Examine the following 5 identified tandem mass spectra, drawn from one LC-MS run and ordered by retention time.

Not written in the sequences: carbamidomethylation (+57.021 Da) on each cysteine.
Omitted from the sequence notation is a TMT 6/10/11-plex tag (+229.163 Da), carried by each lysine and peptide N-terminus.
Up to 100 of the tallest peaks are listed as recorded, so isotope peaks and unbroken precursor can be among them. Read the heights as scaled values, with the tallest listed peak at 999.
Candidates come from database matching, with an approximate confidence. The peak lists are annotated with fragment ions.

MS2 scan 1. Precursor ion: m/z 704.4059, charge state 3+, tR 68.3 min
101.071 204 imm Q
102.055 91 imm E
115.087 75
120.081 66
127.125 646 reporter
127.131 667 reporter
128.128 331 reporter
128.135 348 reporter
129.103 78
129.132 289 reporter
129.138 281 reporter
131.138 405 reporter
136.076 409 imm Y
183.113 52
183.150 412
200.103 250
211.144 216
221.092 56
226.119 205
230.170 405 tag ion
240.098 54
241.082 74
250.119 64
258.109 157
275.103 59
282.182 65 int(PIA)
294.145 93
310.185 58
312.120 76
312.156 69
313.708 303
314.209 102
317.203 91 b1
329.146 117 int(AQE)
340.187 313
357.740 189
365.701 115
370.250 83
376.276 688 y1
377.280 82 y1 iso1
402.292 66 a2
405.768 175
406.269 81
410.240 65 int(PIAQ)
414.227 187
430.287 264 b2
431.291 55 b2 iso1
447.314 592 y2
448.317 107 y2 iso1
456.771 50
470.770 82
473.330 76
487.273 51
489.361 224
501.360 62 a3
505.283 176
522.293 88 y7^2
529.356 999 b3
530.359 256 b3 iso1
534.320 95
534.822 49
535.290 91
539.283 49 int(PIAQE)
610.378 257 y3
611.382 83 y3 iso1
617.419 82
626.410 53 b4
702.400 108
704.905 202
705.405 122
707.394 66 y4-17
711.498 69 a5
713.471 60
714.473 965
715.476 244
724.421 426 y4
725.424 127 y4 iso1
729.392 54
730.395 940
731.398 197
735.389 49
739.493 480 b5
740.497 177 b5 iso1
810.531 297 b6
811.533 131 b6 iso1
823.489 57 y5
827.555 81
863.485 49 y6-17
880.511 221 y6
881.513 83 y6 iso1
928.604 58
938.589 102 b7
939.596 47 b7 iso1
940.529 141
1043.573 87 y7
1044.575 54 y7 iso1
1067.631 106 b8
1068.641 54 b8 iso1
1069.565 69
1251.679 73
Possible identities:
1. SIVPIAQEYGVNYAK selected as M+1: confident
Cleavages seen: 14 of 14

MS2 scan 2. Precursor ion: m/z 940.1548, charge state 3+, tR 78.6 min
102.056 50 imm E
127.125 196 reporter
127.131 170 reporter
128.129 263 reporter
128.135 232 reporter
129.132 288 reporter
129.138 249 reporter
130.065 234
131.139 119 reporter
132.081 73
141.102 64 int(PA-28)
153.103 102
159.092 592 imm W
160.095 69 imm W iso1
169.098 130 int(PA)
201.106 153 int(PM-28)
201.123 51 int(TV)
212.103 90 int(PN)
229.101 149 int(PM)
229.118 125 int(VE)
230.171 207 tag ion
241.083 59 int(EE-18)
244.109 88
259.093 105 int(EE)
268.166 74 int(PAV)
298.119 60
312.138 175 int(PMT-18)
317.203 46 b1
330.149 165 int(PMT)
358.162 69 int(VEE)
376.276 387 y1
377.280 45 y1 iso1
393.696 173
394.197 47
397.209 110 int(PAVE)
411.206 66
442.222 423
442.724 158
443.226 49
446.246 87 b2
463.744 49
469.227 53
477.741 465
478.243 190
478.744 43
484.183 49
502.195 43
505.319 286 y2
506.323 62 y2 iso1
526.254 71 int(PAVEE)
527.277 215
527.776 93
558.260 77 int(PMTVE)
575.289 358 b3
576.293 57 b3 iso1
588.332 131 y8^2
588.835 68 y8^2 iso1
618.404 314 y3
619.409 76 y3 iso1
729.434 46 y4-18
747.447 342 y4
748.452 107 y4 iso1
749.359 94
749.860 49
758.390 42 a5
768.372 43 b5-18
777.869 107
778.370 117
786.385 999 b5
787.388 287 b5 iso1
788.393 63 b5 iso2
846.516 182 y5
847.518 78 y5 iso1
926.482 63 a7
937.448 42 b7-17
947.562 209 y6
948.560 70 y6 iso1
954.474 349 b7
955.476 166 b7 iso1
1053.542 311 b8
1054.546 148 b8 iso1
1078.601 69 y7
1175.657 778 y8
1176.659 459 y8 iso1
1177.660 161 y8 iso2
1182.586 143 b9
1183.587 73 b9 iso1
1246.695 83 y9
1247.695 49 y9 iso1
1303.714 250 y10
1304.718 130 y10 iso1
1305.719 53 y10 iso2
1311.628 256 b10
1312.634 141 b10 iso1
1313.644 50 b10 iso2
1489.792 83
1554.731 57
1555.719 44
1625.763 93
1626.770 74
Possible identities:
1. SEEPNPAVEEW(+15.99)GAPMTVELEK selected as M+2: probable
Cleavages seen: 18 of 20
Species: Oreochromis niloticus

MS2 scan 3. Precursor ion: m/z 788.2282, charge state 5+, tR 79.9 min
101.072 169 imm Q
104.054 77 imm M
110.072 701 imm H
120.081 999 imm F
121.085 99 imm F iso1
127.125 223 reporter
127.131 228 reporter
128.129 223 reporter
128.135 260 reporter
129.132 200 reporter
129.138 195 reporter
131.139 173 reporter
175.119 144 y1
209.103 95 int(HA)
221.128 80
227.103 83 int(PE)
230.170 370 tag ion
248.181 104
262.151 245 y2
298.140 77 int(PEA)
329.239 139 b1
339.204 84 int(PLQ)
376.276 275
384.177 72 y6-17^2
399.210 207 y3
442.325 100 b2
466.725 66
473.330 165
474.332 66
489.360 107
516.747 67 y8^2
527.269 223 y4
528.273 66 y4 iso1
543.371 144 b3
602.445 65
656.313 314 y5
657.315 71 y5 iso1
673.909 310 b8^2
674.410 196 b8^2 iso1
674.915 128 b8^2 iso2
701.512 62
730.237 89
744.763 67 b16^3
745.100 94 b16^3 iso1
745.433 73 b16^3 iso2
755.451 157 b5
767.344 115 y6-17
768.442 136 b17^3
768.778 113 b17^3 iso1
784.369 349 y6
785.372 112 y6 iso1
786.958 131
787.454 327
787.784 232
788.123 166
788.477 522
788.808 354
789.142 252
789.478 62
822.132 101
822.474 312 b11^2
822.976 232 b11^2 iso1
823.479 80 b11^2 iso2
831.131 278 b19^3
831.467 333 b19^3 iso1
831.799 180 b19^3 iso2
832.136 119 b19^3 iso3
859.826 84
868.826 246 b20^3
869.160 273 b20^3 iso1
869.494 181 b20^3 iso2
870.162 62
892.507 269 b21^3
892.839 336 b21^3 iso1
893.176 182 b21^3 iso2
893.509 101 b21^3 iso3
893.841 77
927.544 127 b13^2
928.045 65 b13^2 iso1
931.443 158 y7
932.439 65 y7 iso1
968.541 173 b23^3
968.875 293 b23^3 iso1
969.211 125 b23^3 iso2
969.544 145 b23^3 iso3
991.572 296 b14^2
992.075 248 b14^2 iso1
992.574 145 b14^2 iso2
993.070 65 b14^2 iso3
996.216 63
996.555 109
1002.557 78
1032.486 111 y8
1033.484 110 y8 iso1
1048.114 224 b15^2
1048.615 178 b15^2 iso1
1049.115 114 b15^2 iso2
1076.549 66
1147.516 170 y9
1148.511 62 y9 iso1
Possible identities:
1. VLTPDFSKPEAPLQIHAGMLALDTFQEQHSR selected as M+2: confident
Cleavages seen: 23 of 30
Species: Oreochromis niloticus

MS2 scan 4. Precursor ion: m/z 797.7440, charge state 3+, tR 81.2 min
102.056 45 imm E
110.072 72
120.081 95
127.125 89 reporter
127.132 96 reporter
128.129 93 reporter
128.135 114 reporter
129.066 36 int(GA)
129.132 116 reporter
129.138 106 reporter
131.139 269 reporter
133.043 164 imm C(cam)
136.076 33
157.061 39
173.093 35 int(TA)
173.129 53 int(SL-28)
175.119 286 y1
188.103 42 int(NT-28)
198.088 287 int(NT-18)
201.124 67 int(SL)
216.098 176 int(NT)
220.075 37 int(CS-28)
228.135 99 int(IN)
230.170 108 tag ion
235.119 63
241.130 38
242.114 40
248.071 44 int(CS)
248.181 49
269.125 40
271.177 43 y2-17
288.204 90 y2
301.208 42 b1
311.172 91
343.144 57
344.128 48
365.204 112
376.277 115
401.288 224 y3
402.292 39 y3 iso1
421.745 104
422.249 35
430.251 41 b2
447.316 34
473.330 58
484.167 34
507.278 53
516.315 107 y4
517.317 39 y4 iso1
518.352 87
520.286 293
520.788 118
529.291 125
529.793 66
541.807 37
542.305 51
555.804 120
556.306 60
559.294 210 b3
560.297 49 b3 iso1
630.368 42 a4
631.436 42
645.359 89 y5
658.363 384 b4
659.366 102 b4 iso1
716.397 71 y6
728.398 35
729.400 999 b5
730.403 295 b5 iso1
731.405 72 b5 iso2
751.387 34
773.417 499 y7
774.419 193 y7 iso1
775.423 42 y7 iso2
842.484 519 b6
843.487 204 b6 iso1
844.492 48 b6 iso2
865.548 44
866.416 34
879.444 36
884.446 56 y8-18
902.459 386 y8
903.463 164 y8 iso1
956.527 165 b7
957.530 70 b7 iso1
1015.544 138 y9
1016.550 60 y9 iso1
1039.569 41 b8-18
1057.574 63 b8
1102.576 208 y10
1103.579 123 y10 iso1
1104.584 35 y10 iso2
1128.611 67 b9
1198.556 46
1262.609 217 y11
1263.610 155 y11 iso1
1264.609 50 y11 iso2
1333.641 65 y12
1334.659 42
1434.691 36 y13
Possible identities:
1. AEEVAINTACSLEGAEDIIR selected as M+1: confident
Cleavages seen: 19 of 19
Species: Oreochromis niloticus

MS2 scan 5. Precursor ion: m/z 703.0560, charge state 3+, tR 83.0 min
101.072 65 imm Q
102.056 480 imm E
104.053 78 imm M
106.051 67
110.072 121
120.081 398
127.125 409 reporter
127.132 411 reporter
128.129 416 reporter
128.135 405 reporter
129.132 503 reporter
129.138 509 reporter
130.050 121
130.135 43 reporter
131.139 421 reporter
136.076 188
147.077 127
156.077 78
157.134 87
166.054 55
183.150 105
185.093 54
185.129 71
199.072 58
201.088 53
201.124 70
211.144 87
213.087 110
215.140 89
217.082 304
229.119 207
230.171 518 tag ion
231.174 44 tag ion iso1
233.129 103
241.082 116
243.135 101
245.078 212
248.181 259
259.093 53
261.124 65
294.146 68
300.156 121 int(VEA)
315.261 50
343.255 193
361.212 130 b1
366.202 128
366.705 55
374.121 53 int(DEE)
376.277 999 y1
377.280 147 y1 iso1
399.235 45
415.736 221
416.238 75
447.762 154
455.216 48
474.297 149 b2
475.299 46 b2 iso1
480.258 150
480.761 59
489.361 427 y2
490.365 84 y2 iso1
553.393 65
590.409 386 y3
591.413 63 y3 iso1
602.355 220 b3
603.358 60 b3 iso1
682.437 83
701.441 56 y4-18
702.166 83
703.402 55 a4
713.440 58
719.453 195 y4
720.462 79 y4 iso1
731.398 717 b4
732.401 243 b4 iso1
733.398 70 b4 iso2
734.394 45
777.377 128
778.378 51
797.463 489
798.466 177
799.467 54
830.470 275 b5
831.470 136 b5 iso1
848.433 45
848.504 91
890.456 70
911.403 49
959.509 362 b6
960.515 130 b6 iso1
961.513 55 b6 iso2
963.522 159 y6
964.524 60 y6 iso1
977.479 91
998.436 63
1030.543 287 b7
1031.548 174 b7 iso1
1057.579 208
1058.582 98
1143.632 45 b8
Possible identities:
1. MIQEVEALDEETLK selected as M+1: confident
Cleavages seen: 12 of 13
Species: Oreochromis niloticus

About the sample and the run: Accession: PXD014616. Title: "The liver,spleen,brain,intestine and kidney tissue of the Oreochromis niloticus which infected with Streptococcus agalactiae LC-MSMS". Source organism: Oreochromis niloticus niloticus. Sample details: fraction: 5. The proteins were cleaved with trypsin. These are HCD spectra acquired on Q Exactive.